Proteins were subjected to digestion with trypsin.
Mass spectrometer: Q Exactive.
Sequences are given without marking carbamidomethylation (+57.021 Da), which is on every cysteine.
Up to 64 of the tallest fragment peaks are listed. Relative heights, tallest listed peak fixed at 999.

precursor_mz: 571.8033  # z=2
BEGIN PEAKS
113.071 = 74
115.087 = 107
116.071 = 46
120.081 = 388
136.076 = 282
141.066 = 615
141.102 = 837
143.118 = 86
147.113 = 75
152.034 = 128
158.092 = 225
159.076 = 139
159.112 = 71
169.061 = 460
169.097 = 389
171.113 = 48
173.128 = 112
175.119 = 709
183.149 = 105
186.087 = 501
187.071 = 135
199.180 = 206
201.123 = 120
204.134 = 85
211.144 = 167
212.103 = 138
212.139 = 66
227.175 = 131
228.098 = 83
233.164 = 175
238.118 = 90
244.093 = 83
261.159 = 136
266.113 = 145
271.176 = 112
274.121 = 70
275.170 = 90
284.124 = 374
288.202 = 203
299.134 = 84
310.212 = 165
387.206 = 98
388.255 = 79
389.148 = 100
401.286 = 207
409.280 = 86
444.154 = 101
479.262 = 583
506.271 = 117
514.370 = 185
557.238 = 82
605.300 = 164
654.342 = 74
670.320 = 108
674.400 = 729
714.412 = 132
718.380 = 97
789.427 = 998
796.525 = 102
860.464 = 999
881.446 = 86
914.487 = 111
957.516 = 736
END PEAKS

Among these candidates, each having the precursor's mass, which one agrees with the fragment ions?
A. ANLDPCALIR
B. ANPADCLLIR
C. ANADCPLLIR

B. Tally of matched b and y ions: 6 for A, 10 for B and 7 for C.

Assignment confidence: 0.99
Labelled peaks:
- y1, 175.119
- y2, 288.202
- y3, 401.286
- y4, 514.370
- y5, 674.400
- y6, 789.427
- y7, 860.464
- y8, 957.516
- y8++, 479.262
- b2, 186.087
- y2-NH3, 271.176
- b2-NH3, 169.061
- b3-NH3, 266.113
- a2, 158.092
- internal PA-CO, 141.102
- internal AD-CO, 159.076
- internal PA, 169.097
- internal AD, 187.071
- internal LL-CO, 199.180
- internal NP, 212.103
- internal LL, 227.175
- internal CL, 274.121
- internal PAD, 284.124
- internal CLL, 387.206
- internal DCL, 389.148
- internal PADC, 444.154
- internal PADCL, 557.238
- internal PADCLL, 670.320